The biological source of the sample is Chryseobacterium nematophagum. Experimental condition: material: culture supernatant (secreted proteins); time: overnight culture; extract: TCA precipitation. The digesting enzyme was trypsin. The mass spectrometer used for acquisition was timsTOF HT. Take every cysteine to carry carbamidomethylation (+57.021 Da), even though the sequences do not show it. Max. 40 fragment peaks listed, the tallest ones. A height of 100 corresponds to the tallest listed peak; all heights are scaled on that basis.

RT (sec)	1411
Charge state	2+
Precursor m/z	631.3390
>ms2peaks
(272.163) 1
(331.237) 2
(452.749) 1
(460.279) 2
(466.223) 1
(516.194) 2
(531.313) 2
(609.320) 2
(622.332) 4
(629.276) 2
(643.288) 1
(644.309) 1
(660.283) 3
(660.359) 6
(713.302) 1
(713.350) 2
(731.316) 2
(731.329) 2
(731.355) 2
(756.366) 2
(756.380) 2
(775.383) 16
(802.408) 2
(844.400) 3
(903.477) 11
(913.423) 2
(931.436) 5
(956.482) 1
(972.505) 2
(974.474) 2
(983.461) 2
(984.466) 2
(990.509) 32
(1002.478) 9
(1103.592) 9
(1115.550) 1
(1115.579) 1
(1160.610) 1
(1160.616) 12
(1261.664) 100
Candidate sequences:
1) TGISKDEAEALK (prob. 0.99)
Elemental formula: C53H92N14O21
Theoretical neutral mass: 1260.6561 Da
Error: +5.8 ppm
Explained intensity: 88%
Bond coverage: 11 of 11
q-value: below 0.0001
Organism: Chryseobacterium nematophagum
Precursor neutral mass: 1260.663 Da
Stretches of unproven order: none
Fragment annotation: 331.237 [y3 +ALK] | 460.279 [y4 +E] | 531.313 [y5 +A] | 660.359 [y6 +E] | 775.383 [y7 +D] | 903.477 [y8 +K] | 990.509 [y9 +S] | 1103.592 [y10 +I] | 1160.616 [y11 +G] | 272.163 [b3 +TGI] | 731.355 [b7] | 802.408 [b8 +A] | 931.436 [b9 +E] | 466.223 [b9++] | 1002.478 [b10 +A] | 1115.550 [b11 +L] | 972.505 [y9-H2O] | 713.350 [b7-H2O] | 913.423 [b9-H2O] | 984.466 [b10-H2O] | 974.474 [a10] | 622.332 [parent-H2O++] | 1261.664 [parent]